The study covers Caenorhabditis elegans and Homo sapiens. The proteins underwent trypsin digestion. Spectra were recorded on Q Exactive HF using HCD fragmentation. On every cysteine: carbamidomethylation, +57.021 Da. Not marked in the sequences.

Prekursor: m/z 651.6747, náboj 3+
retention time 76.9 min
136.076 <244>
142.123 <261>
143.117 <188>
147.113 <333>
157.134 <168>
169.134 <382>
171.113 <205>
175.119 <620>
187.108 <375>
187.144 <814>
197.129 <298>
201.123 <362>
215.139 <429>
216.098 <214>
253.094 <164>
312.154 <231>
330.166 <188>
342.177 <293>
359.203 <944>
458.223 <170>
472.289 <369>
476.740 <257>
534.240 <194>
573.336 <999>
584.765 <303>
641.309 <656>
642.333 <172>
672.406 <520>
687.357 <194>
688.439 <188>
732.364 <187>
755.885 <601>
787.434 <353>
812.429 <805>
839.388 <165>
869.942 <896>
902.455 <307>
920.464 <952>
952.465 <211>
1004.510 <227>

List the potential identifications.
1. ITDLHRESVDDVTIPSR (0.99)

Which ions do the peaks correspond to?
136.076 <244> none
142.123 <261> none
143.117 <188> none
147.113 <333> none
157.134 <168> none
169.134 <382> none
171.113 <205> none
175.119 <620> y1
187.108 <375> int. SV
187.144 <814> a2
197.129 <298> b2-H2O
201.123 <362> int. VT
215.139 <429> b2
216.098 <214> none
253.094 <164> none
312.154 <231> b3-H2O
330.166 <188> b3
342.177 <293> y3-NH3
359.203 <944> y3
458.223 <170> none
472.289 <369> y4
476.740 <257> none
534.240 <194> none
573.336 <999> y5
584.765 <303> none
641.309 <656> b11++
642.333 <172> none
672.406 <520> y6
687.357 <194> y12++
688.439 <188> none
732.364 <187> b13-H2O++
755.885 <601> y13++
787.434 <353> y7
812.429 <805> y14++
839.388 <165> none
869.942 <896> y15++
902.455 <307> y8
920.464 <952> y16++
952.465 <211> none
1004.510 <227> none

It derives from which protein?
Isoleucine--tRNA ligase, cytoplasmic (iars-1, Q21926, Caenorhabditis elegans), residues 496 to 512.

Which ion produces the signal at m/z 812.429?
The ion y14++ accounts for m/z 812.429: the last 14 residues (LHRESVDDVTIPSR), charge 2+.